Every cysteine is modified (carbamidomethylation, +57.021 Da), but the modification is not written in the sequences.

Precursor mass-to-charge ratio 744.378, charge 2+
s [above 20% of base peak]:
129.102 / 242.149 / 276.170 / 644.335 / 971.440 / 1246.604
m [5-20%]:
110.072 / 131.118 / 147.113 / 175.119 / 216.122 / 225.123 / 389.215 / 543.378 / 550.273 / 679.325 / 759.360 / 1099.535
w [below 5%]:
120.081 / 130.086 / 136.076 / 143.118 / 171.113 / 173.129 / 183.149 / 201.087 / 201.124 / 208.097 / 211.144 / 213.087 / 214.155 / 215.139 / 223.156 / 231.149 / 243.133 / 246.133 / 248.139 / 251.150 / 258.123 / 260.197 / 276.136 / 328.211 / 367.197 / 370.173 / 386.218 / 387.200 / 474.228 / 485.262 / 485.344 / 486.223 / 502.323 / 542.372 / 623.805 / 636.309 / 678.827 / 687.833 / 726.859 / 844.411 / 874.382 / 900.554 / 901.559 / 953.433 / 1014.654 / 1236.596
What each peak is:
- 971.44: y9
- 242.15: b2
- 276.17: internal FK
- 644.34: y6
- 1246.60: y11
- 175.12: y1
- 759.36: y7
- 1099.54: y10
- 550.27: y10^2
- 389.22: b3
- 679.33: y12-17^2
- 225.12: b2-17
- 678.83: y12-18^2
- 120.08: F immonium
- 874.38: y8
- 387.20: y3
- 623.81: y11^2
- 474.23: y4
- 171.11: internal GI
- 201.12: internal IS
- 486.22: y9^2
- 370.17: y3-17
- 687.83: y12^2
- 953.43: y9-18
- 143.12: internal GI-28
- 276.14: internal QF
- 248.14: internal QF-28
- 844.41: b7
- 213.09: internal PD
- 173.13: internal IS-28
- 214.16: a2
Peptide call: IQFKPDDGISPDR
Match probability: 0.99
Runners-up: none in contention
Modifications: none; Theoretical neutral mass: 1486.7416 Da; Share of listed intensity explained: 69%; Cleavages seen: 10 of 12; Protein: Far upstream element-binding protein 3 isoform X1 (fubp3, A0AC58JIU8); Residues: 292-304; Protein's organism: Danio rerio; Measured neutral mass: 1486.741 Da; Order not shown by the fragments: G8-I9, P11-D12

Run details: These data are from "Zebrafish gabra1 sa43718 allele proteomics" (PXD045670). The sample originates from Danio rerio. The sample: material: whole brain homogenate. The proteins had been digested by trypsin. The peptides were measured on Q Exactive.